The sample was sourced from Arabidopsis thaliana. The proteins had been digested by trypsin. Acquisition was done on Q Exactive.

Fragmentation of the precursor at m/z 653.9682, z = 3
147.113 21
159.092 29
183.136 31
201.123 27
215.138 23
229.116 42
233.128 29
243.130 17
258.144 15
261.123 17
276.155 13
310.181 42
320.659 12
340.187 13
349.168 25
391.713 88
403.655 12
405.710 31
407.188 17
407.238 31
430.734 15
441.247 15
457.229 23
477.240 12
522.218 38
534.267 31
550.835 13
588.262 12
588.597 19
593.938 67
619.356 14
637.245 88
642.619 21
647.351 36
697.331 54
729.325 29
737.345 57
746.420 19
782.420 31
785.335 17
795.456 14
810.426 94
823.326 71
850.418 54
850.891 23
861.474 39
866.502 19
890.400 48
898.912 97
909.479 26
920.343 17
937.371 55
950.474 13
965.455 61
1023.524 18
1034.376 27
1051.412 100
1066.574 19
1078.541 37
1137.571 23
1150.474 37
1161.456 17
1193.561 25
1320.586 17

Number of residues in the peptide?
Length: 16 residues.

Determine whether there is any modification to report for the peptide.
Nope.

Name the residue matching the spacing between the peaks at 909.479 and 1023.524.
Spacing 114.045 -> asparagine (N), residue mass 114.043.

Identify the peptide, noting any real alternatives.
YPIEHGIVNNWDDMEK (prob. 0.99)

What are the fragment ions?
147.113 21 y1
159.092 29 immonium W
183.136 31 ?
201.123 27 ?
215.138 23 ?
229.116 42 ?
233.128 29 a2
243.130 17 ?
258.144 15 y2-H2O
261.123 17 b2
276.155 13 y2
310.181 42 ?
320.659 12 b5++
340.187 13 internal-PIE
349.168 25 b6++
391.713 88 ?
403.655 12 y6-NH3++
405.710 31 b7++
407.188 17 ?
407.238 31 internal-HGIV
430.734 15 ?
441.247 15 internal-IVNN
457.229 23 ?
477.240 12 ?
522.218 38 y4
534.267 31 internal-PIEHG
550.835 13 ?
588.262 12 ?
588.597 19 ?
593.938 67 ?
619.356 14 ?
637.245 88 y5
642.619 21 ?
647.351 36 internal-PIEHGI
697.331 54 b6
729.325 29 y12++
737.345 57 ?
746.420 19 ?
782.420 31 ?
785.335 17 y13-NH3++
795.456 14 ?
810.426 94 ?
823.326 71 y6
850.418 54 ?
850.891 23 ?
861.474 39 ?
866.502 19 ?
890.400 48 y15-NH3++
898.912 97 y15++
909.479 26 b8
920.343 17 y7-NH3
937.371 55 y7
950.474 13 ?
965.455 61 ?
1023.524 18 b9
1034.376 27 y8-NH3
1051.412 100 y8
1066.574 19 ?
1078.541 37 ?
1137.571 23 b10
1150.474 37 y9
1161.456 17 ?
1193.561 25 ?
1320.586 17 y11

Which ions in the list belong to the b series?
b2, b5, b6, b7, b8, b9 and b10.